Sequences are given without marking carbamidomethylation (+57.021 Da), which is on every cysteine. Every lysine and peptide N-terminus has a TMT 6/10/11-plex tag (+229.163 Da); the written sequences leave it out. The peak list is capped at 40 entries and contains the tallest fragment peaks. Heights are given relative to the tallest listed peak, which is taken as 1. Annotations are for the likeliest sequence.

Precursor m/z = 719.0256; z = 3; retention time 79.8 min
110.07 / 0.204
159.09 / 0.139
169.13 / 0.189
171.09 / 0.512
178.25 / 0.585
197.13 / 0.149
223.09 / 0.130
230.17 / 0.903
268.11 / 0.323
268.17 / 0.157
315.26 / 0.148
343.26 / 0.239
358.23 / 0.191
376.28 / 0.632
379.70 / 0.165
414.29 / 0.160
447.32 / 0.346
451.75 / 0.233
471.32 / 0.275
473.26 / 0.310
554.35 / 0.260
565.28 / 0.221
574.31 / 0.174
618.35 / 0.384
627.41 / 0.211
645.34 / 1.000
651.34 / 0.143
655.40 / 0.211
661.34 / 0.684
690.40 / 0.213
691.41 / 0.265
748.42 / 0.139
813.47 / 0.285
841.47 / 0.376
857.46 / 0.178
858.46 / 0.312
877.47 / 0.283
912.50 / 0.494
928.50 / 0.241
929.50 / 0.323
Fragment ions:
y1: 376.28
y3: 651.34
b1: 358.23
b4: 748.42
b5: 877.47
b7(2+): 565.28
imm. H: 110.07
imm. W: 159.09
whole tag: 230.17
Interpretation: QW[Trp->Kynurenin]LSEHDEFVCDK - probable
Elemental formula: C89[13C]8H145N21[15N]2O30S
Calculated monoisotopic mass: 2154.0458 Da
Share of listed intensity explained: 23%
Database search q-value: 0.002
Order taken from the database: W2-S4, H6-D7, E8-V10, C11-D12

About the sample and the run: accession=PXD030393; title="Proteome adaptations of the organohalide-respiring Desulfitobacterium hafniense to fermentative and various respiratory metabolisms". This one is from Desulfitobacterium hafniense DCB-2. Sample details: strain: DCB-2; material: cells; extract: OFF-Gel peptide fraction; fraction: 02. enzyme=trypsin. Fragmentation by HCD; spectra measured on Orbitrap Fusion Lumos.